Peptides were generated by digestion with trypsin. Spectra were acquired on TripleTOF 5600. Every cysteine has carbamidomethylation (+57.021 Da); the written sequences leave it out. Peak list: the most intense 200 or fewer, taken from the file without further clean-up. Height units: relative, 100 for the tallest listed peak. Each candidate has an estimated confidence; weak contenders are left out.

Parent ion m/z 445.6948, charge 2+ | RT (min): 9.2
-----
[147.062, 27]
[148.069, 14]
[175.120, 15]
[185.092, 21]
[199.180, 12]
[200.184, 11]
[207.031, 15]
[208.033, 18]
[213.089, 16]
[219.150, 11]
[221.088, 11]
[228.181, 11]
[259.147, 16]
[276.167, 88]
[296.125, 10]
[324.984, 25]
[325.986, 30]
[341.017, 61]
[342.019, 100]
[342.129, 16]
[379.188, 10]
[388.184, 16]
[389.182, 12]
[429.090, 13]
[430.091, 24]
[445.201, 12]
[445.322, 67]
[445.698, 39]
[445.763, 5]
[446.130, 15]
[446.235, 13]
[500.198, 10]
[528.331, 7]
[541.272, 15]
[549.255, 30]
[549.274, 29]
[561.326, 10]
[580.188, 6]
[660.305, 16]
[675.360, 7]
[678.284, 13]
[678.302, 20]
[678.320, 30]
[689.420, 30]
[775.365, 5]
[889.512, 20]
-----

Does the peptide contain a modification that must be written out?
None.

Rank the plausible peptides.
#1 DPEGTDTR | very high, 99%

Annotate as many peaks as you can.
y2 at 276.167, p++ at 445.698, y5 at 549.255, a2 at 185.092, y6 at 678.302, b2 at 213.089, b3 at 342.129, y7++ at 388.184, y6-H2O at 660.305, y1 at 175.120, b5 at 500.198, y7 at 775.365

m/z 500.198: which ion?
What appears at m/z 500.198 is b5, namely the first 5 residues (DPEGT), charge 1+.

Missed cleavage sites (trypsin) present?
Count: 0.